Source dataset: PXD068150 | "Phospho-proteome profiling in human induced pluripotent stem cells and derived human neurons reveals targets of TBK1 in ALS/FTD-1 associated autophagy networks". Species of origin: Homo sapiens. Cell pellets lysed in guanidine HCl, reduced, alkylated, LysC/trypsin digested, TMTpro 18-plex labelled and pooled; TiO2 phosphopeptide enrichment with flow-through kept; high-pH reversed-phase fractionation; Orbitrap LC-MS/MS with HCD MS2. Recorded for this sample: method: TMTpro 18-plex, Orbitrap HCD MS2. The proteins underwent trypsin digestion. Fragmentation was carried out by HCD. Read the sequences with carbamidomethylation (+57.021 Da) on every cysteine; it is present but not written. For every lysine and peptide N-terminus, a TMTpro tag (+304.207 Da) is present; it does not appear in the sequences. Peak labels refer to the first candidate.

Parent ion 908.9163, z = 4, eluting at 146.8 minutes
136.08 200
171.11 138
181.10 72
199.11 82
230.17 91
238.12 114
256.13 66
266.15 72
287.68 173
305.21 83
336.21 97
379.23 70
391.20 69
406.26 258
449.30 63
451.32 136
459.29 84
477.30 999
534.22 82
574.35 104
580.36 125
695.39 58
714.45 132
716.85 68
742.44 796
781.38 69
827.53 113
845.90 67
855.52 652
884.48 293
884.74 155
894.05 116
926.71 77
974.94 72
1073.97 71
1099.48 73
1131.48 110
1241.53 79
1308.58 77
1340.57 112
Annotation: 477.30 b2 | 742.44 b5 | 855.52 b6 | 406.26 b1 | 136.08 immonium Y | 171.11 int PT-CO | 451.32 y1 | 714.45 a5 | 580.36 y2 | 238.12 int PTG-H2O | 827.53 a6 | 1340.57 y20-H3PO4^2 | 1131.48 y16-H3PO4^2 | 574.35 b3 | 459.29 b2-H2O | 305.21 tag ion | 199.11 int PT | 534.22 int PTGYD | 1241.53 y18-H3PO4^2 | 926.71 y20^3 | 181.10 int PT-H2O | 266.15 int APP | 974.94 y13^2 | 1073.97 y15-H3PO4^2 | 379.23 int PPAL | 781.38 y10^2 | 716.85 y9^2 | 845.90 y11^2 | 256.13 int PTG | 449.30 a2 | 695.39 y3
Proposed peptide: TAPPALPTGYDS[Phospho]EEEEESRPM[Oxidation]SYDEK
Conf.: 0.98
Mods: phosphorylation on S12 and oxidation on M21
Chemical formula: C140[13C]14H237N32[15N]4O60PS
Monoisotopic mass: 3631.6410 Da
Error: -1.4 ppm
Bond coverage: 12 of 25
From protein: Bromodomain-containing protein 2 (BRD2, P25440)
Measured neutral mass: 3631.636 Da
Order taken from the database: P4-A5, P7-E13, S18-Y23